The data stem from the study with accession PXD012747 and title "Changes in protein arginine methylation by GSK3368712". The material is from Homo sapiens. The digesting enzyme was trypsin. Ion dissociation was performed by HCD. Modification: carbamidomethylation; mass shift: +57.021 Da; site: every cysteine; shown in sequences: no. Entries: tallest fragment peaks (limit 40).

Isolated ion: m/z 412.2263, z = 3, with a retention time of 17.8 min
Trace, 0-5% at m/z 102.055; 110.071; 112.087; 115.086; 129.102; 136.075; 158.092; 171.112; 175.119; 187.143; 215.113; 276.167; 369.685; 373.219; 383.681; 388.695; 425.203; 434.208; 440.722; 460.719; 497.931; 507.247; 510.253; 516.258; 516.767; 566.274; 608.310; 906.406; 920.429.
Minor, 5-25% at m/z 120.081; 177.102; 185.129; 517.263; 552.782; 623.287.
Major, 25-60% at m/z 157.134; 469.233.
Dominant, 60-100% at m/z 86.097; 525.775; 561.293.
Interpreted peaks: 175.119 [y1 +R] | 623.287 [y6] | 440.722 [y8++ +SR(me)] | 469.233 [y9++ +G] | 525.775 [y10++ +L] | 561.293 [y11++ +A] | 185.129 [b2 +LA] | 158.092 [y1-NH3] | 215.113 [y2-NH3] | 388.695 [y7-NH3++] | 920.429 [y9-NH3] | 460.719 [y9-NH3++] | 516.767 [y10-H2O++] | 517.263 [y10-NH3++] | 552.782 [y11-NH3++] | 157.134 [a2] | 171.112 [internal LG] | 86.097 [immonium L/I] | 112.087 [immonium R-NH3] | 136.075 [immonium Y]
Proposed peptides:
1) LALGSR(me)GGYNGR (confidence 99%)
Mods: methylation on R6 | Monoisotopic mass: 1233.6578 Da | Mass error: -0.6 ppm | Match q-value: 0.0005 | Species: Homo sapiens | Observed mass: 1233.657 Da | Residues the ladder does not order: S5-R6, G7-G11